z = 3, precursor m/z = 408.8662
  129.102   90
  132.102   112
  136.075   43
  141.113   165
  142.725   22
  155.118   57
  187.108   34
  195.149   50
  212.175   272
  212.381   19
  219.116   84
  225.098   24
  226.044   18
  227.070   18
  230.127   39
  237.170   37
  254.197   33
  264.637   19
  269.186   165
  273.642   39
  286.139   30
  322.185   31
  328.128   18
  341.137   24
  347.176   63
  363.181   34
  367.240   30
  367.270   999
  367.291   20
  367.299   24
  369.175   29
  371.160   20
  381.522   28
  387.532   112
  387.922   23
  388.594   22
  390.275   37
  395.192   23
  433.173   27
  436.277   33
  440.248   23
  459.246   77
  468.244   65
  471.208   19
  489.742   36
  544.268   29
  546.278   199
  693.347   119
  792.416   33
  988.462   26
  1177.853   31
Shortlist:
1) M[Oxidation]VADVFSHRF (near certain, 99%)
Elemental formula: C55H81N15O15S
Share of listed intensity explained: 28%
Bond coverage: 6 of 9
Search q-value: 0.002
From protein: Ubiquitin carboxyl-terminal hydrolase 11 (USP11, P51784)
Organism: Homo sapiens
Precursor neutral mass: 1223.577 Da
Stretches of unproven order: M1-V2, A3-D4, R9-F10
Peak annotations: {"y2": 322.19, "y3": 459.25, "y3^2": 230.13, "y4": 546.28, "y4^2": 273.64, "y5": 693.35, "y5^2": 347.18, "y6": 792.42, "y8^2": 489.74, "b4": 433.17, "y4-H2O^2": 264.64, "b4-CH4SO": 369.18, "b5-CH4SO": 468.24, "a2": 219.12, "prec-CH4SO^3": 387.53, "internal-VAD": 286.14}

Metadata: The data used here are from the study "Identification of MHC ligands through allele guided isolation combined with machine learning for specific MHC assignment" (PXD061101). Source organism: Homo sapiens. Sample details: strain: LP-1; material: cell line MHC class I immunopeptides; extract: 50% acetonitrile C18 elution. The peptides under study were measured in the absence of a protease digestion step. The instrument was Q Exactive, and the fragmentation method was HCD.